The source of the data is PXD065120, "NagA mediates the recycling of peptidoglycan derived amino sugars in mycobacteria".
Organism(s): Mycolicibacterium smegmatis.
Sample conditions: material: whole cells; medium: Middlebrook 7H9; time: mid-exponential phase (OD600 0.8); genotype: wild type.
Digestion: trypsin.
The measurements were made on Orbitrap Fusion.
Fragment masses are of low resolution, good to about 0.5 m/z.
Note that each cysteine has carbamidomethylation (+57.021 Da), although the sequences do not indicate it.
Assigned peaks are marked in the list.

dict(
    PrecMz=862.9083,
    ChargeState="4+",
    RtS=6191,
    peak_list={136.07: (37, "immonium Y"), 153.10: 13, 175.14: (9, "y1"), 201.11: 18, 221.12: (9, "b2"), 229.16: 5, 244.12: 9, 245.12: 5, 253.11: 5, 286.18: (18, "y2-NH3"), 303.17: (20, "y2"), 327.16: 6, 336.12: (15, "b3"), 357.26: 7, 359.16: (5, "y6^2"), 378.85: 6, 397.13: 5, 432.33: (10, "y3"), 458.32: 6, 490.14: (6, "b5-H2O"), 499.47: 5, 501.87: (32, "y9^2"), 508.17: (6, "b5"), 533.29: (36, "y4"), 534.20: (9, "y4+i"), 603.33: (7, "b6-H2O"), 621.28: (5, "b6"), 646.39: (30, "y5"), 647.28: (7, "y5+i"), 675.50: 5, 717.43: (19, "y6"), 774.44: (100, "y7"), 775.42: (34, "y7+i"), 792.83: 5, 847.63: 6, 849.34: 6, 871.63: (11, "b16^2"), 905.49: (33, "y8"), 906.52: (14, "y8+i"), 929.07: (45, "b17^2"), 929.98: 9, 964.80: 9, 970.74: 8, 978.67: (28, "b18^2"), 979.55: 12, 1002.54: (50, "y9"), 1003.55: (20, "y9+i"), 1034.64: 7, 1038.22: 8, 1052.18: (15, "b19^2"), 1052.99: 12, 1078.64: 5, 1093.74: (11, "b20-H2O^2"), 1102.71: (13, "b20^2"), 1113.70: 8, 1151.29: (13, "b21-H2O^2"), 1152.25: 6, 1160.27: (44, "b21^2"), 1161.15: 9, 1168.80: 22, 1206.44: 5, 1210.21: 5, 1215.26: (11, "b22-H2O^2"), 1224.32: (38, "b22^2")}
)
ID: YGDATLVDHLAYDGLHDVFTDQPMGALTEQR 0.99
PTMs: none
Elemental formula: C151H226N40O51S
Calculated mass: 3447.6041 Da
Mass error: -0.0 ppm
Cleavages seen: 19 of 30
Organism: Mycolicibacterium smegmatis
Order taken from the database: Y1-G2, A4-T5, V7-H16